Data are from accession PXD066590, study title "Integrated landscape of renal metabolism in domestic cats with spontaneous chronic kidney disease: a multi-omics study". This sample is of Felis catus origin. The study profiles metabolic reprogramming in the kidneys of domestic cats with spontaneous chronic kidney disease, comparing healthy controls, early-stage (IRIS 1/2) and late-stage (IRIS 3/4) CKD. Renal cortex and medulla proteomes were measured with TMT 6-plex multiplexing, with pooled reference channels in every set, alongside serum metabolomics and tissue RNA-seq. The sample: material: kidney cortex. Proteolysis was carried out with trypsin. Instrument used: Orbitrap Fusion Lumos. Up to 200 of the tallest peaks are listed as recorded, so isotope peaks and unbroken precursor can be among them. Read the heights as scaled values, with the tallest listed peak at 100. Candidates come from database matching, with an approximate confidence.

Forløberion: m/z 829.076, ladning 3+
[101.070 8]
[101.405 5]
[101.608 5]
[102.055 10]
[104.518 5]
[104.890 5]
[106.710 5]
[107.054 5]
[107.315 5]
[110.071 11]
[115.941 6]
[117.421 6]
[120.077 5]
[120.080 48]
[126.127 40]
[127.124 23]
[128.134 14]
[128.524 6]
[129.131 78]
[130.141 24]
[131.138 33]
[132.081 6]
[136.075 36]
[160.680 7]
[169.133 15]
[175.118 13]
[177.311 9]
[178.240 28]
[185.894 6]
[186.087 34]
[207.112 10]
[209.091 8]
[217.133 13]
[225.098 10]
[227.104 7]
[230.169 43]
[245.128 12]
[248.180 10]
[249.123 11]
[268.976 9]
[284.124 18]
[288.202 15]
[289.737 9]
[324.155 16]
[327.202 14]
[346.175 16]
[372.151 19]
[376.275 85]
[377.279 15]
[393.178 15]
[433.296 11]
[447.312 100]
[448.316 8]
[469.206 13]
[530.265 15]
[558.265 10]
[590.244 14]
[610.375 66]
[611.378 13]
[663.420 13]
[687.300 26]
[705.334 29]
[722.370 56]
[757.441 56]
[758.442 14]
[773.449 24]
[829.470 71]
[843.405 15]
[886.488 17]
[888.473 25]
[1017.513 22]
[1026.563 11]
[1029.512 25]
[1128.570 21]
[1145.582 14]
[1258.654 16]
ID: NAGEPVPFTEPPESFEFYAK[+229.1629] (confidence 90%)
Modifications: a TMT 6/10/11-plex tag on K20; Bond coverage: 9 of 19; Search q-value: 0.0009; From protein: PROP1-like PPR domain-containing protein (LRPPRC, A0ABI7XU63)
Peak assignments: y1 376.275 | y2 447.312 | y3 610.375 | y4 757.441 | y5 886.488 | y10^2 722.370 | b2 186.087 | b4 372.151 | b5 469.206 | b3-H2O 225.098 | internal EP-H2O 209.091 | internal PF-CO 217.133 | internal EP 227.104 | internal PF 245.128 | internal FT 249.123 | internal GEP 284.124 | internal EPP 324.155 | internal PFT 346.175 | internal PESFE 590.244 | internal PPESFE 687.300 | Imm-E 102.055 | Imm-F 120.080 | Imm-Y 136.075 | intact tag 230.169 | tag reporter 126.127 | tag reporter 127.124 | tag reporter 128.134 | tag reporter 129.131 | tag reporter 130.141 | tag reporter 131.138 | y1 M+1 377.279 | y2 M+1 448.316 | y3 M+1 611.378 | y4 M+1 758.442